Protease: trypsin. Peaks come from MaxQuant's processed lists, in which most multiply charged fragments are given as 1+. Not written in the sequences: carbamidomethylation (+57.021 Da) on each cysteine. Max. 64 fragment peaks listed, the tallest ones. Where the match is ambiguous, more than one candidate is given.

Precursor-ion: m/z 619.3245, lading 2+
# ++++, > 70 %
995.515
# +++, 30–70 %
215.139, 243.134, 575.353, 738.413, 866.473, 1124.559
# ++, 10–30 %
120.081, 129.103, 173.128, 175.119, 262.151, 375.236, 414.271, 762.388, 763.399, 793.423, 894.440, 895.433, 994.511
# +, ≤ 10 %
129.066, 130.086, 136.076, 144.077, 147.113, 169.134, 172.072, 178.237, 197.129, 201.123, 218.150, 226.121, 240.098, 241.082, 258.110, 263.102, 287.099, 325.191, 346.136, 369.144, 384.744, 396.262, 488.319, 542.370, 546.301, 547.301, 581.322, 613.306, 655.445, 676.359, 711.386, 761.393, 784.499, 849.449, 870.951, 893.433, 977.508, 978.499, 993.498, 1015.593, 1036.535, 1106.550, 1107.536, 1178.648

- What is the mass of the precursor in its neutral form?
  The m/z less the proton mass (1.00728), all multiplied by 2, is 1236.634 Da.

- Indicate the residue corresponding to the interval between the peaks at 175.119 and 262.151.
  For a gap of 87.032, the match is serine (S), with residue mass 87.032.

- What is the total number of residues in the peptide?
  The peptide has 10 residues.

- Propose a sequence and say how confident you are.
  IEEQYSLLSR - high, 99%

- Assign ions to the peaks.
  995.515 y8
738.413 y6
215.139 a2
243.134 b2
575.353 y5
1124.559 y9
866.473 y7
173.128 int SL-28
262.151 y2
175.119 y1
375.236 y3
201.123 int SL
136.076 imm Y
488.319 y4
977.508 y8-18
240.098 int EQ-18
1107.536 y9-17
1106.550 y9-18
258.110 int EQ
849.449 y7-17

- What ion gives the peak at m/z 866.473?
  The ion observed at m/z 866.473 is y7. It represents the last 7 residues (QYSLLSR), charge 1+.

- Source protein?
  Nucleoprotein TPR (LOC118272707, A0A9R0D9F8, Spodoptera frugiperda), residues 1410 to 1419; the same sequence is also encoded elsewhere (other genes: 2).

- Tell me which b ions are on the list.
  b2.

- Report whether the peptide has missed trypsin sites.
  No missed cleavages.